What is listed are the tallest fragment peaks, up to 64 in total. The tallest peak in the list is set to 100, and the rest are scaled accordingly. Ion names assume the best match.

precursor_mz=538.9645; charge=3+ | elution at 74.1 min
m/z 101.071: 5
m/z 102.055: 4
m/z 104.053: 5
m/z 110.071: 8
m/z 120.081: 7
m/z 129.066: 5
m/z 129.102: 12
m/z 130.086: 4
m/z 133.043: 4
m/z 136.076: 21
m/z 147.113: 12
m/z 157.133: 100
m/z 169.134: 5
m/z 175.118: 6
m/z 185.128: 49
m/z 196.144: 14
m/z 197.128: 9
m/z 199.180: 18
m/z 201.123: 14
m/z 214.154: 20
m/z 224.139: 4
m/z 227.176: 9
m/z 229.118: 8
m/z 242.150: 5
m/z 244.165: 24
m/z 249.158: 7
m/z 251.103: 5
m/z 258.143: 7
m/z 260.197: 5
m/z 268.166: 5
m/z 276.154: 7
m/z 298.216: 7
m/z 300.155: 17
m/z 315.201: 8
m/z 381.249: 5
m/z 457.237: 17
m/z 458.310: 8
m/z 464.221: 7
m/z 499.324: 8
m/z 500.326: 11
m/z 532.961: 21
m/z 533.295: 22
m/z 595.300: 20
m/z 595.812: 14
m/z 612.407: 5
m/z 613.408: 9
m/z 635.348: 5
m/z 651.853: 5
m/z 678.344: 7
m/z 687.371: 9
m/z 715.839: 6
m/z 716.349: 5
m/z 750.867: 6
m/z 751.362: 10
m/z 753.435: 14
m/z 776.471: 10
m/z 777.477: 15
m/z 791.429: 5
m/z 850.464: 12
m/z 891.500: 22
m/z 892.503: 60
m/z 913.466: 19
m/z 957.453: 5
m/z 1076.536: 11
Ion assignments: 533.30 = prec-NH3+++, 136.08 = Y immonium, 532.96 = prec-H2O+++, 214.15 = a2, 913.47 = y8, 457.24 = y8++, 753.44 = y7, 1076.54 = y9, 687.37 = y12++, 458.31 = y4, 110.07 = H immonium, 175.12 = y1, 101.07 = a1, 242.15 = b2, 651.85 = y11++, 224.14 = b2-H2O, 133.04 = C(cam) immonium
ID: QIAILYC[Carbamidomethyl]GTHGLLR
Reliability: confident, 99%
PTMs: carbamidomethylation on C7
Chemical formula: C72H119N21O19S
Calculated monoisotopic mass: 1613.8712 Da
Error: +0.3 ppm
Share of listed intensity explained: 25%
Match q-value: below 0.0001
Protein's organism: Bacteroides intestinalis
Residues the ladder does not order: Q1-I2, G8-H10, G11-L13
Looks chimeric with: ALDYIALAPK (2+, m/z 537.81): 147.11 = y1, 185.13 = b2, 244.17 = y2, 300.16 = b3, 315.20 = y3, 499.32 = y5, 612.41 = y6

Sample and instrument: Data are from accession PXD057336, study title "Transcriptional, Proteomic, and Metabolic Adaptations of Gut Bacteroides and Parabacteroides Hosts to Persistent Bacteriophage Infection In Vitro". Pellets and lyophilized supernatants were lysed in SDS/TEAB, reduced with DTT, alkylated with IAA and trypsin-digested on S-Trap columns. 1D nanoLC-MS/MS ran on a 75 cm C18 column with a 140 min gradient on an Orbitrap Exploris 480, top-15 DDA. Digestion: trypsin. Spectra were acquired by HCD fragmentation; the instrument was Orbitrap Exploris 480.